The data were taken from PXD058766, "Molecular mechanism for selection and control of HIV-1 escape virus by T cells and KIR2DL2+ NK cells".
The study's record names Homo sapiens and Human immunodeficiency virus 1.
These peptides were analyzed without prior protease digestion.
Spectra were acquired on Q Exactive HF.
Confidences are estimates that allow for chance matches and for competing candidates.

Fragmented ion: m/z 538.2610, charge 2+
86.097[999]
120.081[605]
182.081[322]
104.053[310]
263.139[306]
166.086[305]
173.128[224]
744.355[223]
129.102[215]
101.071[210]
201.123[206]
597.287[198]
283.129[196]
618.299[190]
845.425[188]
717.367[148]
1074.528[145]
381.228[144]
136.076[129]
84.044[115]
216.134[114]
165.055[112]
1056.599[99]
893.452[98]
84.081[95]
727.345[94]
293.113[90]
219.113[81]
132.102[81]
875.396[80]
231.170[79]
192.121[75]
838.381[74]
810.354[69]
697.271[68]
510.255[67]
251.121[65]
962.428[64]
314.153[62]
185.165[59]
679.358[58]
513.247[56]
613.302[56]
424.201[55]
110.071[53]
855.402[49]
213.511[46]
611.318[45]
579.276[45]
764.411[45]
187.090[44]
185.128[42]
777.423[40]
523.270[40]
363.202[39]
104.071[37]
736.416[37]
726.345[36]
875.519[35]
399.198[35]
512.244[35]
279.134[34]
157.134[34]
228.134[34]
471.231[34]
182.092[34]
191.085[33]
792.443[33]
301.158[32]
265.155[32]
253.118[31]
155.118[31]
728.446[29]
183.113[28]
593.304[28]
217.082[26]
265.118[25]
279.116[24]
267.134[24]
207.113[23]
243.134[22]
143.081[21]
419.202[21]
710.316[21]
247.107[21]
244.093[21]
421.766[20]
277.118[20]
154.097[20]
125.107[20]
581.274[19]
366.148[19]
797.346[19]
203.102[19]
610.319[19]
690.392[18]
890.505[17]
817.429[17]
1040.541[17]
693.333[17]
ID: LSMFSKSEF (confident, 99%)
Molecular formula: C49H74N10O15S
Monoisotopic mass: 1074.5056 Da
Intensity explained: 42%
Protein match: Sorting nexin-2 (SNX2, O60749)
Organism: Homo sapiens
Precursor neutral mass: 1074.507 Da
Ions assigned: 86.097 L/I immonium, 120.081 F immonium, 104.053 M immonium, 166.086 y1, 173.128 a2, 744.355 y6, 201.123 b2, 597.287 y5, 84.044 E-H2O immonium, 84.081 K-NH3 immonium, 875.396 y7, 510.255 y4, 962.428 y8, 314.153 b3-H2O, 579.276 y5-H2O, 363.202 int FSK, 726.345 y6-H2O, 183.113 b2-H2O, 277.118 y2-H2O, 366.148 int SMF